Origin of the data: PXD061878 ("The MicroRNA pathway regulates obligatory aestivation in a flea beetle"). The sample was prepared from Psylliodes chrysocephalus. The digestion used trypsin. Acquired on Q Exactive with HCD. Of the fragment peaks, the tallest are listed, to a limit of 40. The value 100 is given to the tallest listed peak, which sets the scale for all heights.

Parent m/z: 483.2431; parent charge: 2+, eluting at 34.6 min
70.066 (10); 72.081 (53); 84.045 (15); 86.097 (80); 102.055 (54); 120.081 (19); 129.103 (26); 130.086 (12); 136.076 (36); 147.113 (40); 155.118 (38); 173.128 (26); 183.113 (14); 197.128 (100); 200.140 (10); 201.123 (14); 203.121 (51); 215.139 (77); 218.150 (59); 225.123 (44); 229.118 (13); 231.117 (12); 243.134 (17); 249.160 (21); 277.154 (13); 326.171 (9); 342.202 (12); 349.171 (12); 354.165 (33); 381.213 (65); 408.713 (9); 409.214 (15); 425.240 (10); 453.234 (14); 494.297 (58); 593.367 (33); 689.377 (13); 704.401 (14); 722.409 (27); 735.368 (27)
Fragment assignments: 147.11 y1, 349.17 y3, 735.37 y6, 231.12 b2, 129.10 y1-H2O, 130.09 y1-NH3, 203.12 a2, 72.08 imm. V, 86.10 imm. L/I
Suggested sequence: VMSWLSDK (highly likely, 90%)
Precursor error: +2.9 ppm | Matched intensity: 26% | Cleavages seen: 3 of 7 | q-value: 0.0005 | Protein match: alpha-glucosidase (PSYICH_LOCUS2102, A0A9P0CI95) | Residues: 561-568
Probably mixed in: ELEVLYAK/2 at m/z 482.77, with 218.15 y2, 243.13 b2, 381.21 y3, 494.30 y4, 593.37 y5, 722.41 y6